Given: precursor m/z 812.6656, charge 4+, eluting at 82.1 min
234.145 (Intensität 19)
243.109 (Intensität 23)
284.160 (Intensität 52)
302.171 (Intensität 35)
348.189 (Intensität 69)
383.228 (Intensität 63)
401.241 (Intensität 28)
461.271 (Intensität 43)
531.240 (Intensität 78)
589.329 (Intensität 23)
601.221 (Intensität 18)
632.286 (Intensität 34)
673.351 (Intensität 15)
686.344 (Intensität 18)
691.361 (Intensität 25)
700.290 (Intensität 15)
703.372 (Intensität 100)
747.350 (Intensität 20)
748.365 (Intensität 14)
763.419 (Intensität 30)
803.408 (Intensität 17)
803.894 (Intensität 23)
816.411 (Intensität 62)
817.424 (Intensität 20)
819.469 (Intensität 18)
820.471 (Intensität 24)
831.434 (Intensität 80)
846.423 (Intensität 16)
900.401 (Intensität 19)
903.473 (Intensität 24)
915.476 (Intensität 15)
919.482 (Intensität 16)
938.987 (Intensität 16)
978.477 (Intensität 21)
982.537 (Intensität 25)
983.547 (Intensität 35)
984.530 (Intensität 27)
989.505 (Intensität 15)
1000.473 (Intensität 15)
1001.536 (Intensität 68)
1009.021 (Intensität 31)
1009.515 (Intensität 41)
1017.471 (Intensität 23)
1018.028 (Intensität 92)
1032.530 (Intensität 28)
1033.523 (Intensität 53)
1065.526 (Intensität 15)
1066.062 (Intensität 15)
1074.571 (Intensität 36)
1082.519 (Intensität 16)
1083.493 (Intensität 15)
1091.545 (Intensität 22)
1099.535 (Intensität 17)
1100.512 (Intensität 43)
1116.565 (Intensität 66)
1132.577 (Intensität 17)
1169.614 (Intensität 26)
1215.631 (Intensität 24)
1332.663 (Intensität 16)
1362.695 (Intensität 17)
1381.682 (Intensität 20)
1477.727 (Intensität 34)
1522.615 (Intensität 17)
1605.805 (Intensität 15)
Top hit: TVTVVDANGNEIGTASIKDFVDGLQNQINSK, 99%
Modified residues: none; Monoisotopic mass: 3246.6368 Da; Bond coverage: 19 of 30; Protein: Putative lipoprotein (PBR_1964, D8DWD4)
Matched peaks: 234.145 is y2, 348.189 is y3, 461.271 is y4, 589.329 is y5, 703.372 is y6, 831.434 is y7, 1001.536 is y9, 1116.565 is y10, 1215.631 is y11, 1362.695 is y12, 1477.727 is y13, 1605.805 is y14, 803.408 is y14(2+), 903.473 is y16(2+), 938.987 is y17(2+), 989.505 is y18(2+), 1018.028 is y19(2+), 1074.571 is y20(2+), 302.171 is b3, 401.241 is b4, 1100.512 is b11, 686.344 is y6-NH3, 1099.535 is y10-NH3, 673.351 is y12-NH3(2+), 1009.021 is y19-H2O(2+), 1009.515 is y19-NH3(2+), 1066.062 is y20-NH3(2+), 284.160 is b3-H2O, 383.228 is b4-H2O, 1082.519 is b11-H2O, 1083.493 is b11-NH3, 243.109 is internal-QN

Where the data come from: Organism(s): Segatella baroniae B14. Sample conditions: strain: B14; material: cells; medium: M2-B. The proteins underwent trypsin digestion. The instrument was Q Exactive HF, and the fragmentation method was HCD.